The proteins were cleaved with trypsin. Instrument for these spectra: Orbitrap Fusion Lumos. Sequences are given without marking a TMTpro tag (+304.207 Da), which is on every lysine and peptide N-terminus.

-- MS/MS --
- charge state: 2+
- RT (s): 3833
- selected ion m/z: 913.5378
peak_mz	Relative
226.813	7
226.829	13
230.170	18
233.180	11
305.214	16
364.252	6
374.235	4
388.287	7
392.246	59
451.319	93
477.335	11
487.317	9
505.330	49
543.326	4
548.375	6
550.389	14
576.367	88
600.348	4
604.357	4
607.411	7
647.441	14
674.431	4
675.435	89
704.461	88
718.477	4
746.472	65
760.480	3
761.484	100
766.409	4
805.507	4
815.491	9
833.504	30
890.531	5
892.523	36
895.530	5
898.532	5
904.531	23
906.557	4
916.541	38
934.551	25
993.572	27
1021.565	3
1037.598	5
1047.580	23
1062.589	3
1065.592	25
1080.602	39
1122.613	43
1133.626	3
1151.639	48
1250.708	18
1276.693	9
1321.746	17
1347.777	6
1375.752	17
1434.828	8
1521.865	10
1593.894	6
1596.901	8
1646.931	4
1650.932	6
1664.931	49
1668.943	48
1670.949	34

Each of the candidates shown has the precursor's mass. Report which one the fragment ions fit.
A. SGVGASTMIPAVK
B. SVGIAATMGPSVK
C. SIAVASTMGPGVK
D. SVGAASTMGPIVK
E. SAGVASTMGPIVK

Answer C: SIAVASTMGPGVK. b and y ions matched to peaks: 7 for A, 7 for B, 23 for C, 7 for D and 7 for E.

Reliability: firm, 99%
Assigned peaks: y5 761.484, y1 451.319, b4 675.435, y4 704.461, b3 576.367, b5 746.472, b1 392.246, b2 505.330, y9 1151.639, b9 1122.613, y8 1080.602, b7-H2O 916.541, y6 892.523, b6 833.504, y7 993.572, b8 1065.592, b7 934.551, precursor-H2O 2+ 904.531, b8-H2O 1047.580, y10 1250.708, b12 1375.752, y11 1321.746, tag ion 305.214, a4 647.441, y2 550.389, a2 477.335, b6-H2O 815.491, b11 1276.693, b2-H2O 487.317, y12 1434.828, y3 607.411, a1 364.252, a3 548.375, a8 1037.598, a7 906.557, a6 805.507, a5 718.477, y9-H2O 1133.626, y8-H2O 1062.589